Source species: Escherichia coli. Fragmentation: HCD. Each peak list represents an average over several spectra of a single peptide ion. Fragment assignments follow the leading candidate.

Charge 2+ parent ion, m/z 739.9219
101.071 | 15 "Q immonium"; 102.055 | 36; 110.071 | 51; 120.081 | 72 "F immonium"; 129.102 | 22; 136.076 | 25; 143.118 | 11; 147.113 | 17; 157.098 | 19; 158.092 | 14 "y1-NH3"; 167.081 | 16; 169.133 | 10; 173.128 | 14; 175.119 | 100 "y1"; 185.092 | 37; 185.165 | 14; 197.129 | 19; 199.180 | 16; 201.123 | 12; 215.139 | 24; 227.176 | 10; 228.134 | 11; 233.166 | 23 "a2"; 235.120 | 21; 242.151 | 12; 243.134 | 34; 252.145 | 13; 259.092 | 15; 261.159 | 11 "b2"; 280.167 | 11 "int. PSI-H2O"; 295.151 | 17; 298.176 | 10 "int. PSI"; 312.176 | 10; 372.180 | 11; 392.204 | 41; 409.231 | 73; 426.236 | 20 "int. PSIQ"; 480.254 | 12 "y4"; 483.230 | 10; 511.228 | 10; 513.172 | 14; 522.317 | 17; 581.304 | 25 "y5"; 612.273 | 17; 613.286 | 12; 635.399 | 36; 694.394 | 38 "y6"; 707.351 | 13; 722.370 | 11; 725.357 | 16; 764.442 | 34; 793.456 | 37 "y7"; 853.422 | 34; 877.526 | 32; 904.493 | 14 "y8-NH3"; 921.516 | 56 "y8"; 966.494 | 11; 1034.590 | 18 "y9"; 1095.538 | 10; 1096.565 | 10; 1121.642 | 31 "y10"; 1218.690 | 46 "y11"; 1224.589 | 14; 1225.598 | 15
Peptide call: IFPSIQVITSAFR
How sure: 99%
Next best: none
Modifications: none; Elemental formula: C70H111N17O18; Calculated monoisotopic mass: 1477.8293 Da; Cleavages seen: 9 of 12; Species: Escherichia coli